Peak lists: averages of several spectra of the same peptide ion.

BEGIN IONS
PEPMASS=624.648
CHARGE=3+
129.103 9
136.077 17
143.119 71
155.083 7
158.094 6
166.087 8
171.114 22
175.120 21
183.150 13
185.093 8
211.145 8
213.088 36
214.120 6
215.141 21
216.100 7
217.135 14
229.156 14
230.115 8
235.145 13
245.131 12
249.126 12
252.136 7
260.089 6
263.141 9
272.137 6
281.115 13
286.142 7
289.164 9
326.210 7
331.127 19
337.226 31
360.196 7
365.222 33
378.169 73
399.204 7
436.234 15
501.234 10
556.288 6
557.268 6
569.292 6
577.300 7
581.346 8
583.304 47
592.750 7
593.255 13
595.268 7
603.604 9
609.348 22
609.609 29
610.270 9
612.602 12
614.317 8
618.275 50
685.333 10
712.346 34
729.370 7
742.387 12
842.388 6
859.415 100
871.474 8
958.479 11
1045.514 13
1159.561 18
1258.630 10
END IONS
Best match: GIDSGAIVNSVFEFFNR [0.99]
Modified residues: none
Elemental formula: C85H126N22O26
Share of listed intensity explained: 42%
Cleavages seen: 13 of 16
Annotation: 175.120 is y1, 289.164 is y2, 436.234 is y3, 583.304 is y4, 712.346 is y5, 859.415 is y6, 958.479 is y7, 1045.514 is y8, 1159.561 is y9, 1258.630 is y10, 171.114 is b2, 286.142 is b3, 501.234 is b6, 614.317 is b7, 158.094 is y1-NH3, 272.137 is y2-NH3, 842.388 is y6-NH3, 143.119 is a2, 216.100 is int(SGA), 260.089 is int(DSG), 331.127 is int(DSGA)

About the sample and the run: Biological source: Escherichia coli. Method used for fragmentation: HCD.